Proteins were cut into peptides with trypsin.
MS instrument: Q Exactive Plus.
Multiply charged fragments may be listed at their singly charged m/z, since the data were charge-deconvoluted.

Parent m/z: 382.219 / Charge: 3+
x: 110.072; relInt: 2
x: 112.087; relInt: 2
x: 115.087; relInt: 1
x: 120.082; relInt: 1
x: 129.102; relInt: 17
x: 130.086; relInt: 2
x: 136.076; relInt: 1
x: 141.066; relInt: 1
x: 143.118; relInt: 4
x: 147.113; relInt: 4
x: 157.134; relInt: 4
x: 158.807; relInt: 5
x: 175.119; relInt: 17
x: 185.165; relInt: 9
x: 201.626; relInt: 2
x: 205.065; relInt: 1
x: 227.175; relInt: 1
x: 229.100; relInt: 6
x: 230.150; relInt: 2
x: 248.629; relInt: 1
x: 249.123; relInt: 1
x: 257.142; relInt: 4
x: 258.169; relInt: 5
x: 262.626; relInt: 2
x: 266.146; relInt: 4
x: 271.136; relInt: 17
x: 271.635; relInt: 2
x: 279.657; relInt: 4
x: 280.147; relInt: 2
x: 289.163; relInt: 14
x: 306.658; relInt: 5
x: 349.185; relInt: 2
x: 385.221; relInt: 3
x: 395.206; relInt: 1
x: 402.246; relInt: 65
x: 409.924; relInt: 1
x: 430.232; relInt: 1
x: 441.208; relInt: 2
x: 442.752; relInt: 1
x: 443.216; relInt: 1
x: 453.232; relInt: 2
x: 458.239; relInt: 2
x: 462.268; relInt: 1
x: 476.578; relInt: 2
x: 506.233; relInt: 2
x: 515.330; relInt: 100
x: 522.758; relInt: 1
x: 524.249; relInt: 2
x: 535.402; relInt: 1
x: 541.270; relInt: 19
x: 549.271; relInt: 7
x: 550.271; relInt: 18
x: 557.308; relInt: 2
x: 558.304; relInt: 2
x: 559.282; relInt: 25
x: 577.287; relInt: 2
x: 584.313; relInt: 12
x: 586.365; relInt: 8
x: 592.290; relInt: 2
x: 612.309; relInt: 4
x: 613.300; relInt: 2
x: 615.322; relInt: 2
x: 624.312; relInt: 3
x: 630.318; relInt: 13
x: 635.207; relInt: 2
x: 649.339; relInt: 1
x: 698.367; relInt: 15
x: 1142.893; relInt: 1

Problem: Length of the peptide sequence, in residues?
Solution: The peptide has 11 residues.

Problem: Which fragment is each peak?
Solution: 515.330 [y4], 402.246 [y3], 559.282 [b6], 541.270 [b6-H2O], 175.119 [y1], 271.136 [b6-H2O^2], 289.163 [y2], 630.318 [b7], 586.365 [y5], 258.169 [y4^2], 306.658 [b7-H2O^2], 612.309 [b7-H2O], 385.221 [y3-NH3], 458.239 [b5], 271.635 [b6-NH3^2], 613.300 [b7-NH3], 280.147 [b6^2], 230.150 [b2], 112.087 [Imm-R-NH3], 201.626 [y3^2], 441.208 [b5-NH3], 227.175 [int IL]

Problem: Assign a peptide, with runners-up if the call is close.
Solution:
#1 TKGGNTAILNR (0.98)

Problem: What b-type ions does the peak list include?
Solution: b2, b5, b6 and b7.

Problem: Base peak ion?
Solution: The peak at m/z 515.330 is y4: the last 4 residues (ILNR), charge 1+.

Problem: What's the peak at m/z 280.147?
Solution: The ion observed at m/z 280.147 is b6^2. It represents the first 6 residues (TKGGNT), charge 2+.

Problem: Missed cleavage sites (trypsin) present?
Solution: Total missed: 1 (after K2).